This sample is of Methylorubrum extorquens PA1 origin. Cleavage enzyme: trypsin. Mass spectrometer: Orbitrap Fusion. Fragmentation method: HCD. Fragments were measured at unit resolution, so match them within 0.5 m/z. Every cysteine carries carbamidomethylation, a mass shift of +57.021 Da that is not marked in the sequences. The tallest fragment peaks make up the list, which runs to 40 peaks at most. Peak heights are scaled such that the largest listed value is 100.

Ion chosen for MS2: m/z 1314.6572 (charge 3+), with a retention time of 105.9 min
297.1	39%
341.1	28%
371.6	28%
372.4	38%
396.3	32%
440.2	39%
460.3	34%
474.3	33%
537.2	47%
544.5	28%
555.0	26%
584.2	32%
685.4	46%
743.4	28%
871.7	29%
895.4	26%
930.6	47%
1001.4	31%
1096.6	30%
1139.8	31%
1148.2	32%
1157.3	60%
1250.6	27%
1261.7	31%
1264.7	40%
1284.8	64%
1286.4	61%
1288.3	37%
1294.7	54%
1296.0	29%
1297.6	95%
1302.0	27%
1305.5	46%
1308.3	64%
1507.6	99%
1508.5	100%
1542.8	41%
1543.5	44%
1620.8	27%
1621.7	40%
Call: TGVNSLMGVAPTAQDFVTQAVISDMFEDQTSKLALEK (prob. 90%)
Explained intensity: 30%; Backbone bonds with an ion: 10 of 36; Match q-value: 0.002; Neutral mass: 3940.950 Da; Residues whose order the peaks leave open: T1-N4, S5-M7, G8-V9, P11-Q14, F16-T18, Q19-F26, E27-S31, K32-L33, A34-K37
Marked peaks: y4 at 460.3 | y11 at 1261.7 | y22²⁺ at 1250.6 | y23²⁺ at 1308.3 | y28²⁺ at 1542.8 | y30²⁺ at 1620.8 | b4 at 372.4 | b10 at 930.6 | b18²⁺ at 895.4 | b31²⁺ at 1621.7 | b7-H2O at 685.4 | b8-NH3 at 743.4 | a6 at 544.5 | y15²⁺ or y8-H2O at 871.7